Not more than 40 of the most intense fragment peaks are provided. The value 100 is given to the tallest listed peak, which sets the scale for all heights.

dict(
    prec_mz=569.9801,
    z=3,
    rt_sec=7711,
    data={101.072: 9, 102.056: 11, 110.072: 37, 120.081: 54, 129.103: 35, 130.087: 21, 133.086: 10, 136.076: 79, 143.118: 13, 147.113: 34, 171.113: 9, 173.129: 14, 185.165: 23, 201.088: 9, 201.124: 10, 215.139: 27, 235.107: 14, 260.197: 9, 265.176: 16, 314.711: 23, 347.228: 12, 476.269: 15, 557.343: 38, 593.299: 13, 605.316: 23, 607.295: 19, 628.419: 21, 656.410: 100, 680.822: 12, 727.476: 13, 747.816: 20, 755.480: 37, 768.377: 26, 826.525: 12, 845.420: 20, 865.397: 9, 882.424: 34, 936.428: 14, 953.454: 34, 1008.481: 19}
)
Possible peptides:
* SLRSIVVANYEESIK | almost certain, 99%
Mods: none
Error: -1.1 ppm
Matched intensity: 63%
Protein: 4-hydroxyphenylpyruvate dioxygenase (HPD, P32754)
Protein positions: 223-237
Species: Homo sapiens
Neutral mass: 1706.918 Da
Identified fragments: 147.113 -> y1 +K; 260.197 -> y2 +I; 347.228 -> y3 +S; 476.269 -> y4 +E; 605.316 -> y5 +E; 768.377 -> y6 +Y; 882.424 -> y7 +N; 953.454 -> y8 +A; 201.124 -> b2 +SL; 557.343 -> b5 +RSI; 656.410 -> b6 +V; 755.480 -> b7 +V; 129.103 -> y1-H2O; 130.087 -> y1-NH3; 865.397 -> y7-NH3; 936.428 -> y8-NH3; 173.129 -> a2; 628.419 -> a6; 143.118 -> VA-CO internal; 171.113 -> VA internal; 102.056 -> E immonium; 136.076 -> Y immonium

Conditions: The material is from Homo sapiens. Recorded for this sample: method: Q Exactive, LC-MS/MS. The fragmentation method was HCD.